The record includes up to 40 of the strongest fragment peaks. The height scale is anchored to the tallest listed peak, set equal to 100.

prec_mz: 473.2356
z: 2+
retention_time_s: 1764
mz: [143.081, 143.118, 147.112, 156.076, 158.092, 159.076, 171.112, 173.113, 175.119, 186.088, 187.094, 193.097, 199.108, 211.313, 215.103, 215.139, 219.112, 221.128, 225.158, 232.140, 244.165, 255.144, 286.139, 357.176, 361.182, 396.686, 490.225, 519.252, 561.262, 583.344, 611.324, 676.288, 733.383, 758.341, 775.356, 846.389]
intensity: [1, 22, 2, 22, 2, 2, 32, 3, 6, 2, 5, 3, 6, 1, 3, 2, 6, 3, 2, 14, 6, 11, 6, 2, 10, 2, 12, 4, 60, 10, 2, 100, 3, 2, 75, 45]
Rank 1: VAVDAEEGR
Assignment confidence: 0.99
Elemental formula: C38H64N12O16 | Monoisotopic mass: 944.4563 Da | Error: +0.3 ppm | Intensity explained: 79% | Order not fixed by the main ion series: none
Fragment annotation:
* 676.288 = y6
* 775.356 = y7
* 561.262 = y5
* 846.389 = y8
* 171.112 = b2
* 143.118 = a2
* 232.140 = y2
* 490.225 = y4
* 361.182 = y3
* 286.139 = internal AVD
* 175.119 = y1
* 215.103 = internal VD
* 158.092 = y1-NH3
* 357.176 = internal AVDA

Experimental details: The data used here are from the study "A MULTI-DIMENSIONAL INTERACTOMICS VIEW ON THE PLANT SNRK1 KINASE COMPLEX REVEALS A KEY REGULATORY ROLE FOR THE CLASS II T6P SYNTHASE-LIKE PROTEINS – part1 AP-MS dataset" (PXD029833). The analysed material came from Arabidopsis thaliana. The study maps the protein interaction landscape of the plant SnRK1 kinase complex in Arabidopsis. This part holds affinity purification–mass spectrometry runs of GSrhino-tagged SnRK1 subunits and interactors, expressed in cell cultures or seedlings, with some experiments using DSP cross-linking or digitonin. Protease: trypsin.